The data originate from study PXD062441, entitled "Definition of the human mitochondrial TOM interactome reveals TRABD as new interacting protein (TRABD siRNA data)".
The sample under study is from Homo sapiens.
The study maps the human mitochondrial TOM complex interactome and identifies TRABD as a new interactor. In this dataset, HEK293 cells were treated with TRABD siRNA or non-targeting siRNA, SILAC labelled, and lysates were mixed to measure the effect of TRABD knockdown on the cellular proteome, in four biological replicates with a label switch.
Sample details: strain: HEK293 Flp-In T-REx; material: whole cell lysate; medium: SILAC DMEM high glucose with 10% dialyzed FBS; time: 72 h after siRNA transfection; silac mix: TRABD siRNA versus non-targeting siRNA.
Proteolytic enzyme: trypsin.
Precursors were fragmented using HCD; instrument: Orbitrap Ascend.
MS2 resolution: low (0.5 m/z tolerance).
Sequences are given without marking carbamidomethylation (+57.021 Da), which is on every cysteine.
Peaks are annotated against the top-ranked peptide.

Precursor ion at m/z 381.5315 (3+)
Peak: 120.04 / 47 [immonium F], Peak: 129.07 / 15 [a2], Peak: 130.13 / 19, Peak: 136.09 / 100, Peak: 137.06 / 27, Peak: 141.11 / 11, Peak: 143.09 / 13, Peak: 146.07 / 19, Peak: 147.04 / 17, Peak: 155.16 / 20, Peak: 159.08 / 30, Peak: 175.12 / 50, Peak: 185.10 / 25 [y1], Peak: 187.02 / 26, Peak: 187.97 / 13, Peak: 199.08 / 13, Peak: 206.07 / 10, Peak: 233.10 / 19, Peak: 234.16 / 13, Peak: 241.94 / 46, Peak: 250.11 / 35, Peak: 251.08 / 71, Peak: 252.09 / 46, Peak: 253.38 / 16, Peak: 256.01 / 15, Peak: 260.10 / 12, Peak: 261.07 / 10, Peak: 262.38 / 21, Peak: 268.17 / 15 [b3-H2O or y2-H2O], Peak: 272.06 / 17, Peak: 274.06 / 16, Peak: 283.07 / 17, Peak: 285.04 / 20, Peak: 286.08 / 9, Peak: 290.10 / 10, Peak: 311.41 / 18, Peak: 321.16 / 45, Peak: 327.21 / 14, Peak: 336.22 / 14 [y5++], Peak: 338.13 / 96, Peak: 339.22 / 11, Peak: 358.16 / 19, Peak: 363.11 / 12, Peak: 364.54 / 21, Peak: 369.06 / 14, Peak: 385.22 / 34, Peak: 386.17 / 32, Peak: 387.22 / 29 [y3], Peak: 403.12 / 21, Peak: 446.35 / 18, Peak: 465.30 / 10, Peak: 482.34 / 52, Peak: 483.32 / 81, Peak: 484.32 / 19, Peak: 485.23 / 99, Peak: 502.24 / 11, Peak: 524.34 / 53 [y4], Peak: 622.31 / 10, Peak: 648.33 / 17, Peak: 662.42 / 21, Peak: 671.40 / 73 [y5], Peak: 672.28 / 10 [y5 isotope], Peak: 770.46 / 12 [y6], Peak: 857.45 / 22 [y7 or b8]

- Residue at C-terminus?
  Arginine, i.e. R.

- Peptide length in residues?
  Number of residues: 10.

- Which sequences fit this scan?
  - VGESVFHTTR(+10)	99%

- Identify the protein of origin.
  NADH dehydrogenase [ubiquinone] 1 alpha subcomplex subunit 13 (NDUFA13, Q9P0J0), residues 106 to 115.

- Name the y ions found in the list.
  y1, y3, y4, y5 and y6.

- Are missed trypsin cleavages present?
  Zero.